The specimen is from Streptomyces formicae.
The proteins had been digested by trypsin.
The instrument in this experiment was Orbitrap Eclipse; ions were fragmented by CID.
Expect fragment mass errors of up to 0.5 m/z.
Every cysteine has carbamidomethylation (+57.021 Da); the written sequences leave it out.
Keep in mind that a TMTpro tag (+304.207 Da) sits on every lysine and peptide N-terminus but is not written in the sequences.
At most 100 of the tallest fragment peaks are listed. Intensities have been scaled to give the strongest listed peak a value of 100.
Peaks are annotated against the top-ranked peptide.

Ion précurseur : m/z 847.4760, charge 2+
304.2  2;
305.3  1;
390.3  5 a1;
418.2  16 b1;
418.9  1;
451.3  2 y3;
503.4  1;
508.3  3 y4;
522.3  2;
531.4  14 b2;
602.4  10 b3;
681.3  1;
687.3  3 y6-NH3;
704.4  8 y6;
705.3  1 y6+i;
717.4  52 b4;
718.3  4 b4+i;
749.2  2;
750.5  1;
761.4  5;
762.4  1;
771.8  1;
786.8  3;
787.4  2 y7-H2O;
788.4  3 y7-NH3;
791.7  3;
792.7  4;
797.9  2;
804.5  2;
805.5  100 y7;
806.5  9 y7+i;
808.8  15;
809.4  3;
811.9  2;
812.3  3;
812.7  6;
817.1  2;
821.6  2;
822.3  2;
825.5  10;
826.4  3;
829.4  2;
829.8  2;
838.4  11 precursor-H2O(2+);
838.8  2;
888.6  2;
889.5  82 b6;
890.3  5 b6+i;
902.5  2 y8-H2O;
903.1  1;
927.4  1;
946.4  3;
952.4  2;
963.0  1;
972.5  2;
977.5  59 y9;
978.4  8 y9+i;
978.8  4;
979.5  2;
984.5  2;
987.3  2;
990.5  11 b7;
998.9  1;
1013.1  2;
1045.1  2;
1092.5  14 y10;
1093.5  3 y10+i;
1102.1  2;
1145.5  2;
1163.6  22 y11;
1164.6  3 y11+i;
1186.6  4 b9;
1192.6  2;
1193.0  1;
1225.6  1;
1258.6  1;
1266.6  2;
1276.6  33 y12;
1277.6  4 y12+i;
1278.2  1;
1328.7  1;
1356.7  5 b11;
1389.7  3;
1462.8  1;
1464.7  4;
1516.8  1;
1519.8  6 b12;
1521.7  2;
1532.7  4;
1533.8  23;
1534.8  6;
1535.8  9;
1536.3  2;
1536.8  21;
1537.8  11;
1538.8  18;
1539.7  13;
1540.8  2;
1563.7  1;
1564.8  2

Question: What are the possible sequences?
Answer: LLADGDTPVGLYR
Posterior probability: 99%